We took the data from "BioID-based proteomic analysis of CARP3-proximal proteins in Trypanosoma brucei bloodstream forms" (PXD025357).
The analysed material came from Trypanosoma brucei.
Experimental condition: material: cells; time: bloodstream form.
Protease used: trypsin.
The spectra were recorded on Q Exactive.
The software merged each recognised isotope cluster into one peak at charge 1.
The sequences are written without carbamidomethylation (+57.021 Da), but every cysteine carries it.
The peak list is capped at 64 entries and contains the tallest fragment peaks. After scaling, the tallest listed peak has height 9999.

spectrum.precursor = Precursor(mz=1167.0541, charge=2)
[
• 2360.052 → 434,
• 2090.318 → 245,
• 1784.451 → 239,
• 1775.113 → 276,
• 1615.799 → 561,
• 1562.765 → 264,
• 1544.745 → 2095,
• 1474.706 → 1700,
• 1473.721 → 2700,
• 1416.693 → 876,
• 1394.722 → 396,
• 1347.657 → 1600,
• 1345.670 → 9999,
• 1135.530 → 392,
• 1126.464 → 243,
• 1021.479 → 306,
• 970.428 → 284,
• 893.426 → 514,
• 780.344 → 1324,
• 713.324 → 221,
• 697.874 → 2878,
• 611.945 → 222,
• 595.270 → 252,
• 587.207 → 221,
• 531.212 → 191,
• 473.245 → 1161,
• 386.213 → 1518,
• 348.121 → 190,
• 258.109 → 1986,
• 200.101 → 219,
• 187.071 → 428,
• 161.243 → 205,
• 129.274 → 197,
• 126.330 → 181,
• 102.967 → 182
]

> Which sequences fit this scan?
{"GEALSEMAAGAPINQICFSPNR": "very high"}

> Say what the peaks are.
y11 at 1345.670; y13 at 1473.721; y14 at 1544.745; b3 at 258.109; y3 at 386.213; y6 at 780.344; y4 at 473.245; y12 at 1416.693; y15 at 1615.799; y7 at 893.426; b2 at 187.071; y9 at 1135.530; y8 at 1021.479; b11-H2O at 970.428; AAG internal at 200.101; SEM internal at 348.121

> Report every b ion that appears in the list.
b2 and b3.